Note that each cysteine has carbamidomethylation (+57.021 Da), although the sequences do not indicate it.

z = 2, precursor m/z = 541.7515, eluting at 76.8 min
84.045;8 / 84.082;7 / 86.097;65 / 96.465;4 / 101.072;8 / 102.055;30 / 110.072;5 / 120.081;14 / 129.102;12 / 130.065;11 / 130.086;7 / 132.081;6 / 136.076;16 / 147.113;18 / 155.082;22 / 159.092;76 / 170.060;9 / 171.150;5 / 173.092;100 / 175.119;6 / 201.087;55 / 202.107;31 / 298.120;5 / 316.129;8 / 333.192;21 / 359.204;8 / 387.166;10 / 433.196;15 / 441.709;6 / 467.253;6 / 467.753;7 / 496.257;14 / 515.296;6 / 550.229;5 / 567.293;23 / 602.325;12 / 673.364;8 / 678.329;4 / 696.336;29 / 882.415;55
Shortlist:
1. AEWEAYWK (almost certain)
Modified residues: none; Calculated monoisotopic mass: 1081.4869 Da; Error: +1.4 ppm; Explained intensity: 69%; Precursor neutral mass: 1081.488 Da
Ion assignments: {"E-H2O immonium": 84.045, "K-NH3 immonium": 84.082, "E immonium": 102.055, "y1-H2O": 129.102, "y1-NH3": 130.086, "Y immonium": 136.076, "y1": 147.113, "W immonium": 159.092, "a2": 173.092, "b2": 201.087, "internal-EW-H2O": 298.120, "internal-EW": 316.129, "y2": 333.192, "b3": 387.166, "y6-NH3²⁺": 433.196, "y6²⁺": 441.709, "y3": 496.257, "internal-WEAY": 550.229, "y4": 567.293, "y5-H2O": 678.329, "y5": 696.336, "y6": 882.415}

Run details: Species in the dataset: Caenorhabditis briggsae and Pristionchus pacificus. Recorded for this sample: material: whole animals (gravid adults); genotype: wild type; treatment: IgG control (rabbit IgG); time: adult; extract: immunoprecipitation. Proteolytic enzyme: trypsin. Tandem mass spectra were obtained on Q Exactive Plus by means of HCD fragmentation.